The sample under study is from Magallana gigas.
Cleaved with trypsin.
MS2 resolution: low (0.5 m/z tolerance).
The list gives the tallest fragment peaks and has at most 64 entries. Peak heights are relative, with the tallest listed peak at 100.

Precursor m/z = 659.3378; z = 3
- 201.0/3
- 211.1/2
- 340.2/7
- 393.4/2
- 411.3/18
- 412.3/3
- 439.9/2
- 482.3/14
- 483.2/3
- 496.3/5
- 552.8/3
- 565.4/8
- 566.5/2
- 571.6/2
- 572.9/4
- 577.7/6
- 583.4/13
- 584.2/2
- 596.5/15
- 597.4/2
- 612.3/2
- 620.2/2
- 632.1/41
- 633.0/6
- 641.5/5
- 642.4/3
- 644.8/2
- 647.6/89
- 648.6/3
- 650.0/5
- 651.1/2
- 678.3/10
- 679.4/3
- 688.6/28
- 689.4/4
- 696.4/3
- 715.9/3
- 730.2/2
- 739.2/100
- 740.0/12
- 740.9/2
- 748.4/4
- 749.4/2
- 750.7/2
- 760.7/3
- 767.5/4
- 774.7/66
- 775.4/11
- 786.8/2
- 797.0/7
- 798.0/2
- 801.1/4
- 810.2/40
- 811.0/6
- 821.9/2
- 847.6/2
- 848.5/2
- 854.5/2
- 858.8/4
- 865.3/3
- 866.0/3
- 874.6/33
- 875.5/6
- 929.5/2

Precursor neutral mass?
1974.992 Da, which is the difference m/z − 1.00728 multiplied by 3.

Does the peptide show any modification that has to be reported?
No.

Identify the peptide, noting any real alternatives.
EVEAATIASLLEHSGFSSK
Assignment confidence: 99%

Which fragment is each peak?
y14++ 739.2, y15++ 774.7, y12++ 632.1, y16++ 810.2, y17++ 874.6, y13++ 688.6, b4-H2O+ 411.3, y11++ 596.5, b5-H2O+ 482.3, b6-H2O+ or y17+++ 583.4, b3-H2O+ 340.2, y9++ 496.3, b8-H2O+ 767.5, b5-H2O+ isotope 483.2, b7-H2O+ 696.4, b4-H2O+ isotope 412.3, y10++ 552.8, a2+ 201.0, b2-H2O+ 211.1

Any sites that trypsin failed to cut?
None.

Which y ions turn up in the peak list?
y9, y10, y11, y12, y13, y14, y15, y16 and y17.